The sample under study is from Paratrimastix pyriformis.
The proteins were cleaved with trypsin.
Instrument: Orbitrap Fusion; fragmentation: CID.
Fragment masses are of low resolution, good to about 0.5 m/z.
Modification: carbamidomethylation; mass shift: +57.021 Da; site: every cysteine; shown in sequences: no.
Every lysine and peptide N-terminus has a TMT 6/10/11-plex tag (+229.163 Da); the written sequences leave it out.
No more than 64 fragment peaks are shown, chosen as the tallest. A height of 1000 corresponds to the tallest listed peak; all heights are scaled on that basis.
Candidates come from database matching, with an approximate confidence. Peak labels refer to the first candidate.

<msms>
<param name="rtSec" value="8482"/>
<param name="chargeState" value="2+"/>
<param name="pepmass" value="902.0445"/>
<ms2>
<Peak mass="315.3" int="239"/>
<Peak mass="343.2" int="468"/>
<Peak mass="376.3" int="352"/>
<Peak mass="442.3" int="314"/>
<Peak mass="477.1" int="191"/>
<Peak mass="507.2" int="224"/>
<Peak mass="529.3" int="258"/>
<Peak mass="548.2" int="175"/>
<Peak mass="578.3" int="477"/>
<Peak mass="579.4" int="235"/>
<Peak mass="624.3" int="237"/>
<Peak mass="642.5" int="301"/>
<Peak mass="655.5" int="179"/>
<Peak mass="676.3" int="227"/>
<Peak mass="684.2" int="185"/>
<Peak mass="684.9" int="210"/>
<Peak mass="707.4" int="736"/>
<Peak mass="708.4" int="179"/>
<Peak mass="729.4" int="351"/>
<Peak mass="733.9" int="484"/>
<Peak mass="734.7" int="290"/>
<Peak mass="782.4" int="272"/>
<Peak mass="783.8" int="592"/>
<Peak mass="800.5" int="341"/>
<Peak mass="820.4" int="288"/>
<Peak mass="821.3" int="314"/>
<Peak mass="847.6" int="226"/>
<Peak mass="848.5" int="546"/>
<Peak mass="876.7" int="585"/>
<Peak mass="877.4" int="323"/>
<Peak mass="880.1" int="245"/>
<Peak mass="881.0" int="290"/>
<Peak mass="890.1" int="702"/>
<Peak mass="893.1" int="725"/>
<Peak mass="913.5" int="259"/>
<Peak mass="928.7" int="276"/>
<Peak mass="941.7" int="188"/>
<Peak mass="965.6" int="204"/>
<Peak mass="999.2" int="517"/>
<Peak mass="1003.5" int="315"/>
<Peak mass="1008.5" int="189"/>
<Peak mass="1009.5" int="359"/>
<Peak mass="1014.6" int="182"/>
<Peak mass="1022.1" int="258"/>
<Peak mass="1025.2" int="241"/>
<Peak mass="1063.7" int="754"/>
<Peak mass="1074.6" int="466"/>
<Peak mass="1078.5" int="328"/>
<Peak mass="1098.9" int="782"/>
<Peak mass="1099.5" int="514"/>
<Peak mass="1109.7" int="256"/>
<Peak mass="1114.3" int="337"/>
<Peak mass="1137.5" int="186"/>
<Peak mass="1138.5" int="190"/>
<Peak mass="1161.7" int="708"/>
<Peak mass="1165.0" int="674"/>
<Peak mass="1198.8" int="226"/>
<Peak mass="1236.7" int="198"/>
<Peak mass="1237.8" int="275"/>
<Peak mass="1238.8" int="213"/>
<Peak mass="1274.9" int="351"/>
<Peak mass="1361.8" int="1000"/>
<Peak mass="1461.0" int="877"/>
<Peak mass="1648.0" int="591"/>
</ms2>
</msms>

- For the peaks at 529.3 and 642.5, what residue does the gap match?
  Gap: 113.2 | Match: leucine or isoleucine (L/I) | Residue mass: 113.1

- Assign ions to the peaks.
  - 676.3: y6
- 1003.5: y9 +ITL
- 1074.6: y10 +A
- 1161.7: y11 +S
- 1274.9: y12 +L
- 1361.8: y13 +S
- 1461.0: y14 +V
- 343.2: b1 +L
- 442.3: b2 +V
- 529.3: b3 +S
- 642.5: b4 +L
- 729.4: b5 +S
- 800.5: b6 +A
- 913.5: b7 +I
- 1014.6: b8 +T
- 1198.8: b10 +LA
- 624.3: b4-H2O
- 782.4: b6-H2O
- 1109.7: b9-H2O
- 315.3: a1
- 893.1: prec-H2O 2+

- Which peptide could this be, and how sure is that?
  LVSLSAITLATETVR - almost certain, 99%

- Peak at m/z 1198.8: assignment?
  m/z 1198.8 = b10; the first 10 residues (LVSLSAITLA), charge 1+.

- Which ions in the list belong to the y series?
  y6, y9, y10, y11, y12, y13 and y14.